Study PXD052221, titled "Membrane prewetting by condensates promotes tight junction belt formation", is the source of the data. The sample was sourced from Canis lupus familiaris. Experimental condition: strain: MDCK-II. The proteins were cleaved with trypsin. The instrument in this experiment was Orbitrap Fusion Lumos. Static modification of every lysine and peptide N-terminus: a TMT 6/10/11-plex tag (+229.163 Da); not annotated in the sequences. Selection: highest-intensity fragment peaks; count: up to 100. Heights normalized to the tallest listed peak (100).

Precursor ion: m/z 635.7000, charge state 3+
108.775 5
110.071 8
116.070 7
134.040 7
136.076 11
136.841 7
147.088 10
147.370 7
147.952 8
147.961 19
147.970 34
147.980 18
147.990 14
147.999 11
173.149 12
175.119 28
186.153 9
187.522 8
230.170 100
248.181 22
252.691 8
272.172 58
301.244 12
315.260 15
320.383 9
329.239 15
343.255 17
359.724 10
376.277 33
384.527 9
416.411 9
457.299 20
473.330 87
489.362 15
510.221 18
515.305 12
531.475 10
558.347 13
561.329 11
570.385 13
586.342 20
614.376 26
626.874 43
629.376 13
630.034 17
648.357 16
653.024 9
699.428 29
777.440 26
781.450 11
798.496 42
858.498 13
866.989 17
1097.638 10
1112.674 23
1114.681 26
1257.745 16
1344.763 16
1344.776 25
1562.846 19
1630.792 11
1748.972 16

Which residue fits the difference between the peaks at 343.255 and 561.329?
The spacing of 218.074 matches tryptophan (W) with dioxidation, whose residue mass is 218.069.

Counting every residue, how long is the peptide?
A total of 12 residues.

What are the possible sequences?
IW(diox)SPLVTEEGKR (90%)

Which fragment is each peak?
y1 = 175.119 | y4++ = 359.724 | y9 = 1257.745 | y9++ = 629.376 | y10 = 1344.763 | y11 = 1562.846 | b1 = 343.255 | b2 = 561.329 | b3 = 648.357 | b5 = 858.498 | y7-H2O++ = 515.305 | a1 = 315.260 | parent-NH3+++ = 630.034 | tag ion = 230.170

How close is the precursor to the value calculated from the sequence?
Since the calculated m/z is 635.6997, the error works out to +0.5 ppm.

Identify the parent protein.
PDZ and LIM domain 1 (A0A8C0RG16), residues 217 to 228; it is shared, with other genes numbering 1.

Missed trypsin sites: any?
Missed after K11; count 1.